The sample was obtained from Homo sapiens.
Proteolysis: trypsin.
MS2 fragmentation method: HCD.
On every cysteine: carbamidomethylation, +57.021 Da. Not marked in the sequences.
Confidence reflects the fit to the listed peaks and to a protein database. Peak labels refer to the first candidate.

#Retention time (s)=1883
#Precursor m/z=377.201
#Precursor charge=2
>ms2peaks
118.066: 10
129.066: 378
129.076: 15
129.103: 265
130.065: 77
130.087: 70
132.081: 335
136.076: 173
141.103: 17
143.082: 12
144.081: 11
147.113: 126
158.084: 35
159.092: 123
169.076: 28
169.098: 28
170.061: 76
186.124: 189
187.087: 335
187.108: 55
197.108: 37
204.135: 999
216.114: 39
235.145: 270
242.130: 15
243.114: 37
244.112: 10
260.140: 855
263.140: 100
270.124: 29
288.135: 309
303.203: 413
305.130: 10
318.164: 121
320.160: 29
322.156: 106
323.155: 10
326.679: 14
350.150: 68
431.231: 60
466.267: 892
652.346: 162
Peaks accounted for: 204.14 is y2, 466.27 is y4, 260.14 is a2, 303.20 is y3, 288.14 is b2, 235.15 is internal YV-CO, 129.10 is y1-H2O, 186.12 is y2-H2O, 136.08 is imm(Y), 652.35 is y5, 147.11 is y1, 159.09 is imm(W), 318.16 is y5-NH3 2+, 322.16 is internal WY-CO, 263.14 is internal YV, 130.09 is y1-NH3, 350.15 is internal WY, 187.11 is y2-NH3, 320.16 is internal YVG, 270.12 is b2-H2O, 326.68 is y5 2+
Assignment: TWYVGK (99%)
From protein: Phosphatidylinositol 3-kinase regulatory subunit beta (PIK3R2, O00459)
Location: 621-626